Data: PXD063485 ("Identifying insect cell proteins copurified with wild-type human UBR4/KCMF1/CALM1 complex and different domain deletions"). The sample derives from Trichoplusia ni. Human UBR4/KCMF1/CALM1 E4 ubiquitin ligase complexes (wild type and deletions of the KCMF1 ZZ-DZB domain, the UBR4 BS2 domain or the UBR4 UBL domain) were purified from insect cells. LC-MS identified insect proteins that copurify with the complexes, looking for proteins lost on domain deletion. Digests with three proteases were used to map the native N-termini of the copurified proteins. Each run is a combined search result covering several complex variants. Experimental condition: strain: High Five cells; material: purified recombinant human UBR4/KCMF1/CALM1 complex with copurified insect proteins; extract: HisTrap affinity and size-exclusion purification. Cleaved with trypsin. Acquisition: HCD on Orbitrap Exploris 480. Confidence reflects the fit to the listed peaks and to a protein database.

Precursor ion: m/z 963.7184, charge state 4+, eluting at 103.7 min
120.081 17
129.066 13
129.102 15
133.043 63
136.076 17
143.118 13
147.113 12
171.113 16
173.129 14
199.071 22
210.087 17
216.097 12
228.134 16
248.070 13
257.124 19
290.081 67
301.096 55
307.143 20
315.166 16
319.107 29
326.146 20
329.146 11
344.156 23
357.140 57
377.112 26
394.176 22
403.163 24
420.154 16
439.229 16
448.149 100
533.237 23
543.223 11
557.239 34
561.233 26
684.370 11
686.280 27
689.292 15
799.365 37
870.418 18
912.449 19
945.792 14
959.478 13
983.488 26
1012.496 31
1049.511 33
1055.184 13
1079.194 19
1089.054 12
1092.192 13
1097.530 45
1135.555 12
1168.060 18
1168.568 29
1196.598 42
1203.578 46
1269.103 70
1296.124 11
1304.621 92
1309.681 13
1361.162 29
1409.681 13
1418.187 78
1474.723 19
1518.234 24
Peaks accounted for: 129.066 [internal-GA], 129.102 [y1-H2O], 133.043 [imm(C(cam))], 136.076 [imm(Y)], 143.118 [internal-IG-CO], 147.113 [y1], 171.113 [internal-IG], 216.097 [internal-QS], 228.134 [internal-IN], 248.070 [internal-SC[Carbamidomethyl]], 257.124 [internal-GAQ], 290.081 [internal-C[Carbamidomethyl]E], 301.096 [b3-H2O], 307.143 [y2], 315.166 [internal-SIN], 319.107 [b3], 344.156 [internal-GAQS], 377.112 [internal-SC[Carbamidomethyl]E], 394.176 [y3], 403.163 [internal-C[Carbamidomethyl]EI], 420.154 [a4], 448.149 [b4], 533.237 [a5], 543.223 [b5-H2O], 557.239 [y4], 561.233 [b5], 686.280 [y5], 689.292 [b7], 799.365 [y6], 912.449 [y7], 945.792 [y25³⁺], 959.478 [y17²⁺], 983.488 [y8], 1012.496 [y27³⁺], 1055.184 [y28³⁺], 1097.530 [y9], 1135.555 [y31³⁺], 1168.060 [y20²⁺], 1168.568 [y20²⁺ 13C], 1196.598 [y10], 1203.578 [y21²⁺], 1269.103 [y22²⁺], 1304.621 [y23²⁺], 1309.681 [y11], 1361.162 [y24²⁺], 1409.681 [y25-NH3²⁺], 1418.187 [y25²⁺], 1474.723 [y26²⁺], 1518.234 [y27²⁺]
Best match: ASC[Carbamidomethyl]EIGAQSINLAMAC[Carbamidomethyl]TRPGTSEHLVNAILEYSC[Carbamidomethyl]K
Reliability: 90%
Chemical formula: C160H263N47O55S4; Error: +8.7 ppm; Matched intensity: 83%; Backbone bonds with an ion: 24 of 34; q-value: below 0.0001; Organism: Trichoplusia ni; Precursor neutral mass: 3850.844 Da